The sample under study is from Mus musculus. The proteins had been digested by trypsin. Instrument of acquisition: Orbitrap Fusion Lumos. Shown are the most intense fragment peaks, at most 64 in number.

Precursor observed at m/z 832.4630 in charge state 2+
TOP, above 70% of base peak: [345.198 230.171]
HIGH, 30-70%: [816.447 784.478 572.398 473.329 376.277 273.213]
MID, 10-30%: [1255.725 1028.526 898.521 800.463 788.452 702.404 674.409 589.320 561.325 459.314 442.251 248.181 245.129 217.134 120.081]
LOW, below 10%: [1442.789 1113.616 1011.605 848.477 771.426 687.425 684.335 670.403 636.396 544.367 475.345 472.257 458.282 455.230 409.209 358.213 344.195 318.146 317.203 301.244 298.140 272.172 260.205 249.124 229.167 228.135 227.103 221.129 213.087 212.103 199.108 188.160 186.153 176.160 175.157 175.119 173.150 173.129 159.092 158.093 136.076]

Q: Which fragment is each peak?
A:
- y1 +K(tmt), 376.277
- y3 +LM(ox), 636.396
- y5 +PD, 848.477
- b1 +(tmt)-D, 345.198
- b2 +P, 442.251
- b3 +F, 589.320
- b4 +L, 702.404
- b5 +N, 816.447
- b7 +PD, 1028.526
- y2-CH4SO, 459.314
- y3-CH4SO, 572.398
- y4-CH4SO, 687.425
- y5-CH4SO, 784.478
- y6-CH4SO, 898.521
- y7-CH4SO, 1011.605
- y9-CH4SO, 1255.725
- a1, 317.203
- a3, 561.325
- a4, 674.409
- a5, 788.452
- p-CH4SO^2, 800.463
- int PFL, 358.213
- int PFLN, 472.257
- int PFLNPD, 684.335
- immonium F, 120.081
- cleaved tag, 230.171

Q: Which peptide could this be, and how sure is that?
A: (tmt)-DPFLNPDLM(ox)K(tmt) (confidence 0.99)